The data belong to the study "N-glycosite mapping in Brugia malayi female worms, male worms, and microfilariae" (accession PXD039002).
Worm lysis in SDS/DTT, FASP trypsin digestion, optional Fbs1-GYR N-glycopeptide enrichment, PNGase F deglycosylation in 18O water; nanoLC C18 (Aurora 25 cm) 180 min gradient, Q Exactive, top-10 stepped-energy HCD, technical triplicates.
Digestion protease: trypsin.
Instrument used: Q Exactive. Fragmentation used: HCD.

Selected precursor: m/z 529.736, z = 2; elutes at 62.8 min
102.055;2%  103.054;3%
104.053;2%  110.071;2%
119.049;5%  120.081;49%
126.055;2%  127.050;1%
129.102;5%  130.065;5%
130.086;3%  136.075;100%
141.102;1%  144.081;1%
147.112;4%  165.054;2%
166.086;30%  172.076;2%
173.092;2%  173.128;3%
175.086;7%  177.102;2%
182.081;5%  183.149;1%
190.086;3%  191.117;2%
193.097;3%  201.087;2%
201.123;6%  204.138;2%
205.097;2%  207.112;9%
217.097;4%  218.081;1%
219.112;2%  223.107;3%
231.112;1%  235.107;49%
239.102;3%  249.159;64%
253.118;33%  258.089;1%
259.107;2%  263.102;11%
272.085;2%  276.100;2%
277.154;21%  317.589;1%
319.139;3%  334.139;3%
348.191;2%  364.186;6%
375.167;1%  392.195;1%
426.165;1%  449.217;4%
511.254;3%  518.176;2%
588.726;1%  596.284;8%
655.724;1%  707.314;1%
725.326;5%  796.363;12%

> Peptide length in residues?
Residues: 9.

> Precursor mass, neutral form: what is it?
The expression (m/z − 1.00728) × 2 evaluates to 1057.457 Da.

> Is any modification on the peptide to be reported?
The answer is no.

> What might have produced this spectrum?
{"DFAEFGNMK": "99%"}

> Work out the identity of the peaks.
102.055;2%[immonium E]  103.054;3%[?]
104.053;2%[immonium M]  110.071;2%[?]
119.049;5%[?]  120.081;49%[immonium F]
126.055;2%[?]  127.050;1%[?]
129.102;5%[y1-H2O]  130.065;5%[?]
130.086;3%[y1-NH3]  136.075;100%[?]
141.102;1%[?]  144.081;1%[?]
147.112;4%[y1]  165.054;2%[?]
166.086;30%[?]  172.076;2%[?]
173.092;2%[?]  173.128;3%[?]
175.086;7%[?]  177.102;2%[?]
182.081;5%[?]  183.149;1%[?]
190.086;3%[?]  191.117;2%[?]
193.097;3%[?]  201.087;2%[?]
201.123;6%[?]  204.138;2%[?]
205.097;2%[?]  207.112;9%[?]
217.097;4%[?]  218.081;1%[?]
219.112;2%[?]  223.107;3%[?]
231.112;1%[?]  235.107;49%[a2]
239.102;3%[?]  249.159;64%[?]
253.118;33%[?]  258.089;1%[?]
259.107;2%[?]  263.102;11%[b2]
272.085;2%[?]  276.100;2%[?]
277.154;21%[?]  317.589;1%[?]
319.139;3%[int FGN]  334.139;3%[b3]
348.191;2%[?]  364.186;6%[?]
375.167;1%[y3-NH3]  392.195;1%[y3]
426.165;1%[?]  449.217;4%[y4]
511.254;3%[?]  518.176;2%[?]
588.726;1%[?]  596.284;8%[y5]
655.724;1%[?]  707.314;1%[y6-H2O]
725.326;5%[y6]  796.363;12%[y7]

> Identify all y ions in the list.
y1, y3, y4, y5, y6 and y7.

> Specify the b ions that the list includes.
b2 and b3.

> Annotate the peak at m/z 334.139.
m/z 334.139 corresponds to b3, i.e. the first 3 residues (DFA), charge 1+.

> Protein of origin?
C2H2-type domain-containing protein (Bm17841, A0A4E9FQW8), residues 520 to 528 (shared; other genes: 1).